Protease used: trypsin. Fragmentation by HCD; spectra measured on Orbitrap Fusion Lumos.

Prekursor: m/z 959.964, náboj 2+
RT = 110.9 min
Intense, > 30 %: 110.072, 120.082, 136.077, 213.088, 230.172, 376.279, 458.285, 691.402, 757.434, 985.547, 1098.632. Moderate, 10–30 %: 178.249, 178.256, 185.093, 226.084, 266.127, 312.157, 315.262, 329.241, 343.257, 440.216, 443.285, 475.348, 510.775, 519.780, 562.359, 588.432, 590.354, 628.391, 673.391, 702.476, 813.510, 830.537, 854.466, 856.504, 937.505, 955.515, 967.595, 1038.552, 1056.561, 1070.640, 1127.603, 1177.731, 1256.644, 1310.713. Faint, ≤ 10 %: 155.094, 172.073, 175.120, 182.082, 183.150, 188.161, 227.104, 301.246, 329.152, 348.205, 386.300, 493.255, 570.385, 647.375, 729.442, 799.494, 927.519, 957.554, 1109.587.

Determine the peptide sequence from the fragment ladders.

Precursor neutral mass is 1917.913 Da (m/z 959.964, charge state 2+).

Starting from a proton (1.007), the b series reads from the N-terminus:
b1 329.241: +328.234 = V with the terminal +229.16
b2 443.285: +114.044 = N
b3 590.354: +147.069 = F
b4 691.402: +101.048 = T
b5 854.466: +163.064 = Y
b6 955.515: +101.049 = T
b7 1056.561: +101.046 = T
b8 1127.603: +71.042 = A
b9 1256.644: +129.041 = E
Spacing between the final b ion and MH+ minus water: 644.27 = residues left unassigned

Combined: [TMT6plex]-VNFTYTTAE[644.27 Da]. These steps give only the mass of each gap.

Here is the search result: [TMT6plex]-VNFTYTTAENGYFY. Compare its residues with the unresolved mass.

NGYFY accounts for the 644.27 gap (calc. 644.259).
Whole peptide: calculated 1917.899 Da, measured 1917.913.

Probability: 99%
Peak identities: 120.082 imm. F, 136.077 imm. Y, 182.082 y1, 230.172 cleaved tag, 301.246 a1, 329.152 y2, 329.241 b1, 443.285 b2, 562.359 a3, 590.354 b3, 673.391 b4-H2O, 691.402 b4, 854.466 b5, 927.519 a6, 937.505 b6-H2O, 955.515 b6, 1038.552 b7-H2O, 1056.561 b7, 1109.587 b8-H2O, 1127.603 b8, 1256.644 b9